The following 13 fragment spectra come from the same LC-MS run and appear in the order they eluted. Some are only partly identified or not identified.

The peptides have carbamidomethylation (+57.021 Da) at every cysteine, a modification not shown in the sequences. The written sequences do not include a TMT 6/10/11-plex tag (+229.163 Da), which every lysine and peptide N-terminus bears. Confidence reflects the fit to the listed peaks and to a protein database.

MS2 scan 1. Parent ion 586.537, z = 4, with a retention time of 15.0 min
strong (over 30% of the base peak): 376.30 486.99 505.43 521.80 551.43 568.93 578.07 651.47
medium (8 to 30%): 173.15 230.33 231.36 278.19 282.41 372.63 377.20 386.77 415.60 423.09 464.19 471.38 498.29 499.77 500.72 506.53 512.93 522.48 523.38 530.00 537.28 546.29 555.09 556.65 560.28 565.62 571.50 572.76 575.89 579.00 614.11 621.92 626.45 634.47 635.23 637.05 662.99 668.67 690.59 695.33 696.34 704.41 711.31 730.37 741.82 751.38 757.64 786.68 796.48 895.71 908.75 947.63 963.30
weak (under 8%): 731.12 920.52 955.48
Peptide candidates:
* REQEAEEAETPSTEEK with a sodium ion in place of a proton (+21.982 Da) (unlocalised) (90%)
What each peak is: b9^2 (651.47); b6^2 (486.99); y7^2 (521.80); b7^2 (551.43); y2 (505.43); y1 (376.30); y9^2 (621.92); y12^2 (786.68); b2-17 (498.29); y1 iso1 (377.20); y6^2 (471.38); y2 iso1 (506.53); b4^2 (386.77); b6-17 (955.48)

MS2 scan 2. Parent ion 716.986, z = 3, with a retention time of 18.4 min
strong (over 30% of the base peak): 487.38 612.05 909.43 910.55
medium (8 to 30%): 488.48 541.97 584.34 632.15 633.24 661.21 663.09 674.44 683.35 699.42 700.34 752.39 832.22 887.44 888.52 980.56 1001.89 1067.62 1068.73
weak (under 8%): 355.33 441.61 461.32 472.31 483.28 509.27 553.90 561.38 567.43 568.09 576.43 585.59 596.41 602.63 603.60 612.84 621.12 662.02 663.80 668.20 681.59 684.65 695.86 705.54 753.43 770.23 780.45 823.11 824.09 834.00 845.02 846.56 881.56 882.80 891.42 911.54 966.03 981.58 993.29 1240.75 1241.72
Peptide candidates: unassigned

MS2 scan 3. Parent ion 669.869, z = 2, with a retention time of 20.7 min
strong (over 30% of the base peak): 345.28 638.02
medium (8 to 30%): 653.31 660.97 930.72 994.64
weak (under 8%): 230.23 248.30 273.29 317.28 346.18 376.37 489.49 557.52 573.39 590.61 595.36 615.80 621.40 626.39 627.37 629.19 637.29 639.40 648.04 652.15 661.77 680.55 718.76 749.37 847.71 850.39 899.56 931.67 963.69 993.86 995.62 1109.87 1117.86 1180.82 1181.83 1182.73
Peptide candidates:
* N(deam)M(ox)EQTIK (99%)
Monoisotopic mass: 1337.7266 Da
What each peak is: b1 (345.28); y6 (994.64); precursor-18^2 (660.97); y1 (376.37); y3-17 (573.39); b3 (621.40); y4 (718.76); y6 iso1 (995.62); b6 (963.69); y2 (489.49)

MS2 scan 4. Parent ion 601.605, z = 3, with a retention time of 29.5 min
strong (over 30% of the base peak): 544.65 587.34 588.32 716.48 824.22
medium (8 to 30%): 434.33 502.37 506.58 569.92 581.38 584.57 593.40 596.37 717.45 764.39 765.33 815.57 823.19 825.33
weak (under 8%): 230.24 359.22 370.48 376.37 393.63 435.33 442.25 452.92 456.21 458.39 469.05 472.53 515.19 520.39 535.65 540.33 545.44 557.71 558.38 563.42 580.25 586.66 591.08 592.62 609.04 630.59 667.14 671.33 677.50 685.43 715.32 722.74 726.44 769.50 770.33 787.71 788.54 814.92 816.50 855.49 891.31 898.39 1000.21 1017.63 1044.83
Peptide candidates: no confident match

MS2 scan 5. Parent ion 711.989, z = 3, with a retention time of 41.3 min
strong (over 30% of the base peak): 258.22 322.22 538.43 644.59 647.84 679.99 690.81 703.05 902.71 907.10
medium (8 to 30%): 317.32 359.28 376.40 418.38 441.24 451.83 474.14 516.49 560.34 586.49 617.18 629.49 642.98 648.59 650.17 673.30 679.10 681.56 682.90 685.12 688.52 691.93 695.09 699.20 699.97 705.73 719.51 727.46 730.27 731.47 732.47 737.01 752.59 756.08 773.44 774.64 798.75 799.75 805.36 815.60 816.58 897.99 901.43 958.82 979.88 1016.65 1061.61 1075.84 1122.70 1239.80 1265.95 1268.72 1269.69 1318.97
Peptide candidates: unidentified

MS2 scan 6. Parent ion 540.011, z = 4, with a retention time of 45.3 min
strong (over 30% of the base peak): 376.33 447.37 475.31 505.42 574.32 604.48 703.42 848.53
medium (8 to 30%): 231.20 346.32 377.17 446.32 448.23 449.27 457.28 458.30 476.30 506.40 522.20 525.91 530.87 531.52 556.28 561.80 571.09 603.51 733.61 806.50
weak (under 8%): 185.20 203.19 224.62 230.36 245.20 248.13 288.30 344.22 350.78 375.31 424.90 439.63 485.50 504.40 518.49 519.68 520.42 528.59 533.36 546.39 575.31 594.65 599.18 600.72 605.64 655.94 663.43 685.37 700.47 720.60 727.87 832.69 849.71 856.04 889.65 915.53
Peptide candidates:
* SEQEEELESEPGVAK + a calcium ion in place of two protons (+37.947 Da) (site open) (90%)
What each peak is: y1 (376.33); y2 (447.37); b3 (574.32); b4 (703.42); b3-18 (556.28); y2 iso1 (448.23); b2 (446.32); b12^2 (806.50); y1 iso1 (377.17); y4 (603.51); b4-18 (685.37); b3 iso1 (575.31); y5 (700.47); y5^2 (350.78); b13^2 (856.04); y11^2 (727.87); y10^2 (663.43)

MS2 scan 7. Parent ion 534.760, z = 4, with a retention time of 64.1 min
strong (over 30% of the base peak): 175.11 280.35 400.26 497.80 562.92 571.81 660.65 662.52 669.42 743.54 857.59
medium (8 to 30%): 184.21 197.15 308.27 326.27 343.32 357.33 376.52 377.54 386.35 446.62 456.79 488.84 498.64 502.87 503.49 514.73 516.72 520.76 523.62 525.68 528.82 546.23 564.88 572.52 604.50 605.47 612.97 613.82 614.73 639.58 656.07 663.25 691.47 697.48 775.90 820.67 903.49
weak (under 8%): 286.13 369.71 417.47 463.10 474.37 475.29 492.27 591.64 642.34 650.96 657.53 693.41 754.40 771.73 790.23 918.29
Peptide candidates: none found

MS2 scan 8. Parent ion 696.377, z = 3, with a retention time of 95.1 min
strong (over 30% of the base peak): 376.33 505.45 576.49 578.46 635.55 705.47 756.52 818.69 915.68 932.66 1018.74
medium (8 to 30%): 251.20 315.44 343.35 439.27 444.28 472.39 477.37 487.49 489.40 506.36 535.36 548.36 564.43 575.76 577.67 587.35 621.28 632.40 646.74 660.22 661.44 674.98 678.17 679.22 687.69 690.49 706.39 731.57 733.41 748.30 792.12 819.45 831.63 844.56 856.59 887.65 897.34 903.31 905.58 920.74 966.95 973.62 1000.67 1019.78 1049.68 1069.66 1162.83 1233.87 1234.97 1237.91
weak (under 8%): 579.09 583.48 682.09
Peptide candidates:
* ELW(diox)QSIHNLEAEK (90%)
Monoisotopic mass: 2086.1101 Da
What each peak is: y3 (576.49); b6 (1018.74); y5 (818.69); y6 (932.66); y4 (705.47); b8^2 or y9^2 (635.55); y1 (376.33); y2 (505.45); b7^2 (578.46); b10^2 (756.52); b2 (472.39); b5 (905.58); b11^2 (792.12); y7^2 (535.36); y4 iso1 (706.39); y3 iso1 (577.67); b3 (690.49); y7 (1069.66); b5-18 (887.65); b6-18 (1000.67); b6 iso1 (1019.78)

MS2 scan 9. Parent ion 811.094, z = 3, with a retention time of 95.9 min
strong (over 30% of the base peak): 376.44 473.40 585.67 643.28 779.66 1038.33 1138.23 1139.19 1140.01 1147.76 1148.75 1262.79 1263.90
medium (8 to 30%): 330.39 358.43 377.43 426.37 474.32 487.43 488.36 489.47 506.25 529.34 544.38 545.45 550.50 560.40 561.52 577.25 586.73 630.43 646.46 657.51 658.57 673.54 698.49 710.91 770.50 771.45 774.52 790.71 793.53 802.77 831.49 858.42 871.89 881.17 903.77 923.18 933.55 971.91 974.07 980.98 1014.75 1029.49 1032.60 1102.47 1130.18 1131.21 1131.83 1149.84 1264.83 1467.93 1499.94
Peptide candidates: unknown

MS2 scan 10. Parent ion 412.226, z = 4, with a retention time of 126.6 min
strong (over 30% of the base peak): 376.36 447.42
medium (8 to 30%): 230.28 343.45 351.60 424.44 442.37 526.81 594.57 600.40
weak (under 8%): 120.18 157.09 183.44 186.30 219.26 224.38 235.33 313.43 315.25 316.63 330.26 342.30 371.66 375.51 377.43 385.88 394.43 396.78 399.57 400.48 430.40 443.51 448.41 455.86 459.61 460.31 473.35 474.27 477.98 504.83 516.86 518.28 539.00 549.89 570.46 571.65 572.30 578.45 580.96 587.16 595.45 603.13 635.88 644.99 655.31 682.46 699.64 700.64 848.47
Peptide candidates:
* LVQEVTDFAK and a calcium ion in place of two protons (+37.947 Da), position not fixed by the fragments (90%)
What each peak is: y1 (376.36); y2 (447.42); y3 (594.57); b2-18 (424.44); b7^2 (526.81); b8^2 (600.40); b1 (343.45); b2 (442.37); y2-17 (430.40); y2^2 (224.38); y1 iso1 (377.43); y7^2 (539.00); b4 (699.64); Imm-F (120.18); y6^2 (474.27); b3 (570.46); y2 iso1 (448.41); b2 iso1 (443.51); y3 iso1 (595.45); b4 iso1 (700.64)

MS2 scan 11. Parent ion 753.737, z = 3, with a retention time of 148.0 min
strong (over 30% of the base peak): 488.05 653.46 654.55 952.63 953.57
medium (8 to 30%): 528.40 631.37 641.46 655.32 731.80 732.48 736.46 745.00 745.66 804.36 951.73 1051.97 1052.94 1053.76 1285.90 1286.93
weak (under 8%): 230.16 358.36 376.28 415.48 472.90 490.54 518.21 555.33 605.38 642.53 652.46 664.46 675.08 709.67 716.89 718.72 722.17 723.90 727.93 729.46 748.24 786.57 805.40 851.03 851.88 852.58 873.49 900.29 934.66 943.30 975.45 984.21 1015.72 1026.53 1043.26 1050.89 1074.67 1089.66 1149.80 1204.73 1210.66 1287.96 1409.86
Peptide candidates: none found

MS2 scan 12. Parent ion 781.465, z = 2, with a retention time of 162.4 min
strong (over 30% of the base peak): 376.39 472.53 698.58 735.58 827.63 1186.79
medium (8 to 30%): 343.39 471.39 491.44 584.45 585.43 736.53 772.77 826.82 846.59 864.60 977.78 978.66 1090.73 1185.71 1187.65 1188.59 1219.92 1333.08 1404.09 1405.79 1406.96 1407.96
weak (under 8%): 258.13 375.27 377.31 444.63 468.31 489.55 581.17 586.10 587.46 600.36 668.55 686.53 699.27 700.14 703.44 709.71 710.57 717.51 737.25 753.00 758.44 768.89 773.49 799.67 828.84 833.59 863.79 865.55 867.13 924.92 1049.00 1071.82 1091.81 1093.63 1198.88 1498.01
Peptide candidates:
* LQ(deam)LLEPFDK (99%)
Monoisotopic mass: 1560.9169 Da
What each peak is: y4 (735.58); b8 (1186.79); b5 (827.63); y1 (376.39); b2 (472.53); b4 (698.58); y4 iso1 (736.53); y5 (864.60); y6 (977.78); b3 (585.43); y7 (1090.73); precursor-18^2 (772.77); y8 (1219.92); y2 (491.44); b1 (343.39); y5-18 (846.59); y6 iso1 (978.66); b8 iso1 (1187.65); y1 iso1 (377.31); y5 iso1 (865.55); y4-18 (717.51); y7 iso1 (1091.81); a5 (799.67); y6^2 (489.55); b7 (1071.82)

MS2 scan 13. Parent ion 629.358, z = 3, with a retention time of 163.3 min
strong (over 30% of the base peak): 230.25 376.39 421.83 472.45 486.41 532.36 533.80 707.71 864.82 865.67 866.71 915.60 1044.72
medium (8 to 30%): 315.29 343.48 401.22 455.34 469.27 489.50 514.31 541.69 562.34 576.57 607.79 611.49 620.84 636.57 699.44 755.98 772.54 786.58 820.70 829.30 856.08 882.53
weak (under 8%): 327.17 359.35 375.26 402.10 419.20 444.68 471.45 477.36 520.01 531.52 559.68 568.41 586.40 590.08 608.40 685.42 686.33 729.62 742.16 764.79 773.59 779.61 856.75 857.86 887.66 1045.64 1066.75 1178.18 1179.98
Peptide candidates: unknown

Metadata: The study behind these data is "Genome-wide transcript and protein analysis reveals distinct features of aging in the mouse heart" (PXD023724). Species: Mus musculus. Whole hearts lysed in SDS buffer, reduced/alkylated, methanol/chloroform precipitated, Lys-C/trypsin digested, TMT 10-plex labelled, basic reversed-phase fractionated into 24 fractions, LC-MS/MS on Orbitrap Fusion. Recorded for this sample: strain: Diversity Outbred; material: heart; mixed in run: 10 mice of ages 6, 12 and 18 months, both sexes. Proteins were cut into peptides with trypsin. Peptides were fragmented with CID and the spectra were recorded on Orbitrap Fusion. The fragment scans are low resolution (about ±0.5 m/z).